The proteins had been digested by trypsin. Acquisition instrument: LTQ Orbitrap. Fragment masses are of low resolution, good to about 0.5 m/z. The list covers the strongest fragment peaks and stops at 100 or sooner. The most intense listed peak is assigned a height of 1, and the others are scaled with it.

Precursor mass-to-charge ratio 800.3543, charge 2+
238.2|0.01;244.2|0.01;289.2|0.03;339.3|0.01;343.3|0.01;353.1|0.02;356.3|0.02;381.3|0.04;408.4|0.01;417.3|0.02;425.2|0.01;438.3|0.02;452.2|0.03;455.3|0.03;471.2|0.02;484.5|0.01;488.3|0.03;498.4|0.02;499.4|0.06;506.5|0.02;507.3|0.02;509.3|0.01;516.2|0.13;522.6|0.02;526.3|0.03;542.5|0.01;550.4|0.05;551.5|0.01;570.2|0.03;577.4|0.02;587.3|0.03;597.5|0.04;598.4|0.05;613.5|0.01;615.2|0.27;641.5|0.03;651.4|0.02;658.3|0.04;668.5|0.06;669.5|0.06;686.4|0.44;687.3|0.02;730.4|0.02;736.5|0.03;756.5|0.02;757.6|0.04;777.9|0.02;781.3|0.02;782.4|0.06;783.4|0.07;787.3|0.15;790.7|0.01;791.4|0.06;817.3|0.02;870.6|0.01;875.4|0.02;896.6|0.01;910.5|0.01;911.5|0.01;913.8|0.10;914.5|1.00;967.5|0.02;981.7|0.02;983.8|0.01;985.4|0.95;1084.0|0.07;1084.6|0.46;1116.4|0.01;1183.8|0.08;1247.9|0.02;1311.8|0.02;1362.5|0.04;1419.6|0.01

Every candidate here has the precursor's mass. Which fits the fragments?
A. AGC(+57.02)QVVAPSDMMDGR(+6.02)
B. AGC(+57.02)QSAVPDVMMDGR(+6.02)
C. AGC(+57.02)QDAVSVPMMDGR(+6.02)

A.

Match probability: 0.99
Assignments:
m/z 238.2: y2
m/z 817.3: y7
m/z 914.5: y8
m/z 985.4: y9
m/z 1084.6: y10
m/z 1183.8: y11
m/z 736.5: y13^2
m/z 289.2: b3
m/z 516.2: b5
m/z 686.4: b7
m/z 783.4: b8
m/z 1362.5: b13
m/z 499.4: b5-NH3
m/z 598.4: b6-NH3
m/z 668.5: b7-H2O
m/z 488.3: a5
m/z 587.3: a6
m/z 615.2: y5 or b6
m/z 791.4: precursor-H2O^2
m/z 687.3: b7+i